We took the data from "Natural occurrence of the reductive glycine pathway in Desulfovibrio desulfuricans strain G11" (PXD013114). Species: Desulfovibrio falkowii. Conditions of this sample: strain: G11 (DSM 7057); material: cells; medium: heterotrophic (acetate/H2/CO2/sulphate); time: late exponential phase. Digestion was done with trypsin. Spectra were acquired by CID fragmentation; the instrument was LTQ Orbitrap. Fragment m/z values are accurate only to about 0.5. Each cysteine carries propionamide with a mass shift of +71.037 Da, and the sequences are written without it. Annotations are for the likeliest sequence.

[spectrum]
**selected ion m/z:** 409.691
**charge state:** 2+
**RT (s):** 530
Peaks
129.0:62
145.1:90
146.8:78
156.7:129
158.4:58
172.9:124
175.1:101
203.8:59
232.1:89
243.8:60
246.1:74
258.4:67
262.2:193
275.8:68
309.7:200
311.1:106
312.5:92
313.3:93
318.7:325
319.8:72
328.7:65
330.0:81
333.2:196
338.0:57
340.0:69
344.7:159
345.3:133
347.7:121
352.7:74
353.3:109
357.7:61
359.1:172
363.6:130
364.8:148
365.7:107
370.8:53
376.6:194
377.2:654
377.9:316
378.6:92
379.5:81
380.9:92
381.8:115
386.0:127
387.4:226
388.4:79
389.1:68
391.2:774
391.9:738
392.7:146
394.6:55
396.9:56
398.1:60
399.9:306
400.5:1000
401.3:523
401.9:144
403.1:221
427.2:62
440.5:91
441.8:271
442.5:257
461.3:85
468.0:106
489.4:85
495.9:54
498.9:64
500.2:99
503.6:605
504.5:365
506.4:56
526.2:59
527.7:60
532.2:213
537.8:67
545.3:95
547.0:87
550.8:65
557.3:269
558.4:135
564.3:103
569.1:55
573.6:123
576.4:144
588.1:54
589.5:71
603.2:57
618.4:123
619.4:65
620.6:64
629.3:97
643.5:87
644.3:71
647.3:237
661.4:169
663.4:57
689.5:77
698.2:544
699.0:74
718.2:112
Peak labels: 175.1 y1+ +R; 246.1 y2+ +A; 345.3 y3+ +V; 442.5 y4+ +P; 557.3 y5+ +D; 262.2 b2+ +CS; 377.2 b3+ +D; 359.1 b3-H2O+; 400.5 p-H2O++
Leading candidate: CSDPVAR
Confidence: 0.90
Modifications: only the fixed ones | Calculated mass: 817.3752 Da | Backbone bonds with an ion: 5 of 6 | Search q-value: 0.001 | From protein: Iron-sulfur cluster carrier protein (Defa_11960, A0ABQ0E7L9) | Order not shown by the fragments: C1-S2